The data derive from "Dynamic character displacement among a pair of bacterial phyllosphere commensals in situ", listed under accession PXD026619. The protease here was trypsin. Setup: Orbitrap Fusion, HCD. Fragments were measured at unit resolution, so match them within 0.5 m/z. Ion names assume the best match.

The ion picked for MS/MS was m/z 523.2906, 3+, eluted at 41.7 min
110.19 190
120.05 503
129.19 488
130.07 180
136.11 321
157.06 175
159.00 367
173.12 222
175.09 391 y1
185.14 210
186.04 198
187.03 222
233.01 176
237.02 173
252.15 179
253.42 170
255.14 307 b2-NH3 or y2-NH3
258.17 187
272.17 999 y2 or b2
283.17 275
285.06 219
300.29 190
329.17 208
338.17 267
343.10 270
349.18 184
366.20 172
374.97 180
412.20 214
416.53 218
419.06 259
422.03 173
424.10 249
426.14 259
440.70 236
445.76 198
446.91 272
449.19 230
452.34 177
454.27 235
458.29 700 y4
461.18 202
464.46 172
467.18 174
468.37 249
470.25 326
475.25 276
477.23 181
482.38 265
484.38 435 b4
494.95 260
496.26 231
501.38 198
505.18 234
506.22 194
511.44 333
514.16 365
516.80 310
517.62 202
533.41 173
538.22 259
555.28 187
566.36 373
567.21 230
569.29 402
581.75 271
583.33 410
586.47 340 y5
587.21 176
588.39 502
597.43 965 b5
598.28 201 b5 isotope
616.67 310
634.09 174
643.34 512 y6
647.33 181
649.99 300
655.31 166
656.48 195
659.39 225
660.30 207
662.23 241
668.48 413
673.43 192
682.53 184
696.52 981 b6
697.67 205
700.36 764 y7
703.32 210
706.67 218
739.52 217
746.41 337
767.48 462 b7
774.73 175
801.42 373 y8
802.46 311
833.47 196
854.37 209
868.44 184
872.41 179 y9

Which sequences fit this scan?
DRVLIVATGGQGEPR
Match confidence: 99%

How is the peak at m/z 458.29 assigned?
The signal at m/z 458.29 is annotated y4: the last 4 residues (GEPR), charge 1+.

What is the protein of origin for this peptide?
Ribonuclease J (HKX05_02275, A0A7Y7QSE5, Sphingomonas sanguinis), residues 289 to 303 (shared; other genes: 4).

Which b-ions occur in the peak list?
b4, b5, b6 and b7.

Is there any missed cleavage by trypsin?
Cleavage did not occur after R2; the total is 1.